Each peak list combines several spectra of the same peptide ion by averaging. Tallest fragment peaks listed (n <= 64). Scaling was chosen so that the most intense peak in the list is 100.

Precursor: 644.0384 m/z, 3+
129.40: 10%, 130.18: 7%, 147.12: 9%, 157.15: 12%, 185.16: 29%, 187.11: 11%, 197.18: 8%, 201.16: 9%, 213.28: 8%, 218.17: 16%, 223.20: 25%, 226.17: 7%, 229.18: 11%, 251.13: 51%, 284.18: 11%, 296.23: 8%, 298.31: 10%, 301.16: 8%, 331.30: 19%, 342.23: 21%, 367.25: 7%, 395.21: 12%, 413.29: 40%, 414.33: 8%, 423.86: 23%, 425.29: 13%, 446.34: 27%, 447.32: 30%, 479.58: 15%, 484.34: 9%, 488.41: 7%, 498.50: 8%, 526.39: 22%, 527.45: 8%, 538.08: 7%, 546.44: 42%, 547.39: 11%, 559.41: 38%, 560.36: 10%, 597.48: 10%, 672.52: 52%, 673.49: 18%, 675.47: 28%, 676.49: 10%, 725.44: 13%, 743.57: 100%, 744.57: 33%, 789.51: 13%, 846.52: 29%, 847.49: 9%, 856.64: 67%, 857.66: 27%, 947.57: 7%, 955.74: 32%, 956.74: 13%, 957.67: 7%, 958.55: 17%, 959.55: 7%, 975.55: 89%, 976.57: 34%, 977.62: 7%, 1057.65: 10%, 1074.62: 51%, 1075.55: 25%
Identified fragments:
| m/z | ion |
|---|---|
| 147.12 | y1 |
| 218.17 | y2 |
| 331.30 | y3 |
| 446.34 | y4 |
| 559.41 | y5 |
| 672.52 | y6 |
| 743.57 | y7 |
| 856.64 | y8 |
| 955.74 | y9 |
| 251.13 | b2 |
| 447.32 | b4 |
| 546.44 | b5 |
| 675.47 | b6 |
| 789.51 | b7 |
| 395.21 | b7++ |
| 846.52 | b8 |
| 423.86 | b8++ |
| 975.55 | b9 |
| 488.41 | b9++ |
| 1074.62 | b10 |
| 538.08 | b10++ |
| 201.16 | y2-NH3 |
| 958.55 | b9-NH3 |
| 1057.65 | b10-NH3 |
| 223.20 | a2 |
| 947.57 | a9 |
| 547.39 | b5 13C |
| 560.36 | y5 13C |
| 673.49 | y6 13C |
| 676.49 | b6 13C |
| 744.57 | y7 13C |
| 847.49 | b8 13C |
| 857.66 | y8 13C |
| 956.74 | y9 13C |
| 959.55 | b9-NH3 13C |
| 976.57 | b9 13C |
| 1075.55 | b10 13C |
Best match: HLPVVENGEVIAILDIAK (prob. 99%)
Calculated monoisotopic mass: 1929.0935 Da; Intensity explained: 75%

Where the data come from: Organism: Zea mays. Fragmentation was done with HCD. Fragment m/z values are accurate only to about 0.5.